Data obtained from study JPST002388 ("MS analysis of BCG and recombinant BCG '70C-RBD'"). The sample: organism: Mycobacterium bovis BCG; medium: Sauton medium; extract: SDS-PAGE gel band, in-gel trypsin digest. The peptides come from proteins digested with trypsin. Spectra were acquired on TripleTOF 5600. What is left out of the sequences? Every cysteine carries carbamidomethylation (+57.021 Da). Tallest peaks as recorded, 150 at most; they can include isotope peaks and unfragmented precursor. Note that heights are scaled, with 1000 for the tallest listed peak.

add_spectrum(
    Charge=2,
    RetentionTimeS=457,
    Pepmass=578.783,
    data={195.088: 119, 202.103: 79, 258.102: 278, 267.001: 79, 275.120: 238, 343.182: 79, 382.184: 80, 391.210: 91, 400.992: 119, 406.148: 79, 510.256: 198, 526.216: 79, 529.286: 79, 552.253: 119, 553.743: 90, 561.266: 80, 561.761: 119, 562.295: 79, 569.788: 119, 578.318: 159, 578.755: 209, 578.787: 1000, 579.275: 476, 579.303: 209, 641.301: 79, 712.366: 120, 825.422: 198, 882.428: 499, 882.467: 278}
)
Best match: HHGLAAEHER 99%
Theoretical neutral mass: 1155.5534 Da | Matched intensity: 50% | Backbone bonds with an ion: 5 of 9 | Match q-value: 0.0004 | Precursor neutral mass: 1155.551 Da
Assigned peaks: 578.79 (precursor(2+)); 882.43 (y8); 275.12 (b2); 510.26 (y9(2+)); 825.42 (y7); 712.37 (y6); 195.09 (int. HG); 552.25 (y4-H2O); 569.79 (precursor-H2O(2+)); 641.30 (y5)